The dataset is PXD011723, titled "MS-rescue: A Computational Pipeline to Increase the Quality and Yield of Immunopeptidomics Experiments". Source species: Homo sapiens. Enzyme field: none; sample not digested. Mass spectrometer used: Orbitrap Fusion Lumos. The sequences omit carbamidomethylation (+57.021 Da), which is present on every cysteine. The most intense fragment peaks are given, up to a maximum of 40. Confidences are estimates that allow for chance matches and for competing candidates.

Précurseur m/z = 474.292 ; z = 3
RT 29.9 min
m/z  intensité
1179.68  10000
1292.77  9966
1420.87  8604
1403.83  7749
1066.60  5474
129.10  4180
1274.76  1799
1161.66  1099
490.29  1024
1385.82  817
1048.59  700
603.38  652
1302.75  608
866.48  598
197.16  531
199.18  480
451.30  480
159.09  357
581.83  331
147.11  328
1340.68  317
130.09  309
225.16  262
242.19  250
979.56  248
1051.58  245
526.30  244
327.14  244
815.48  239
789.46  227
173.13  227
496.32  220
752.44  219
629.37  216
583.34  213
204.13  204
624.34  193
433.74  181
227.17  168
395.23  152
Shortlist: {"KLISINKRYTGK": 0.99}
Backbone bonds with an ion: 9 of 11; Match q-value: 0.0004; Source protein: FAD-dependent oxidoreductase domain-containing protein 2 (FOXRED2, Q8IWF2); Taxon: Homo sapiens; Measured neutral mass: 1419.854 Da
Identified fragments: 147.11 is y1; 204.13 is y2; 624.34 is y5; 752.44 is y6; 866.48 is y7; 433.74 is y7++; 979.56 is y8; 1066.60 is y9; 1179.68 is y10; 1292.77 is y11; 242.19 is b2; 1274.76 is b11; 129.10 is y1-H2O; 130.09 is y1-NH3; 1048.59 is y9-H2O; 581.83 is y10-NH3++; 225.16 is b2-NH3; 629.37 is b11-NH3++; 1420.87 is precursor; 199.18 is LI-CO internal; 227.17 is LI internal